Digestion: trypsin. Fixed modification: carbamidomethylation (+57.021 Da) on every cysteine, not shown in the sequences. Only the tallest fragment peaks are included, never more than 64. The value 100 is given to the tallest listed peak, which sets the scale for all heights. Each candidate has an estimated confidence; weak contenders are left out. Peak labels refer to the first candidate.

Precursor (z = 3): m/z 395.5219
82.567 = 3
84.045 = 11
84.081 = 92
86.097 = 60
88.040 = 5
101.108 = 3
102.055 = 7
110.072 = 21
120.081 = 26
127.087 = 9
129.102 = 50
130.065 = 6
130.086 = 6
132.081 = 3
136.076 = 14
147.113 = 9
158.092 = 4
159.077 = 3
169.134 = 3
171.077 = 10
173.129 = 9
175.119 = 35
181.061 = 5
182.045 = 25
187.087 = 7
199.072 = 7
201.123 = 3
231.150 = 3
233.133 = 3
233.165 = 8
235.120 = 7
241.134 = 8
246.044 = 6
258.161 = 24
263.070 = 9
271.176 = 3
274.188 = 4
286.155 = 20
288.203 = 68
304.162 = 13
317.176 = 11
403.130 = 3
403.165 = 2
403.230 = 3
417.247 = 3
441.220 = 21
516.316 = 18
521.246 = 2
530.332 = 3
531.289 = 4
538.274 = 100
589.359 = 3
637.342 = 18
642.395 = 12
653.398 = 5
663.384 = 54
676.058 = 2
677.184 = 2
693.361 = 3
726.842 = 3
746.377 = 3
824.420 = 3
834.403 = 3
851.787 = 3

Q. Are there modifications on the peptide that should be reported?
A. Yes, report oxidation on M2.

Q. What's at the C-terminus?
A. That is arginine (R).

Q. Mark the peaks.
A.
y1 +R 175.119
y2 +E 304.162
y3 +H 441.220
y4 +P 538.274
y5 +V 637.342
b2 +DM(ox) 263.070
y1-NH3 158.092
y4-NH3 521.246
b2-CH4SO 199.072
a1 88.040
immonium E-H2O 84.045
immonium E 102.055
immonium H 110.072

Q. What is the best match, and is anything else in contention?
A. DM(ox)VWVPHER
How sure: very high

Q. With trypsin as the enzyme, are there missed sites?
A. No.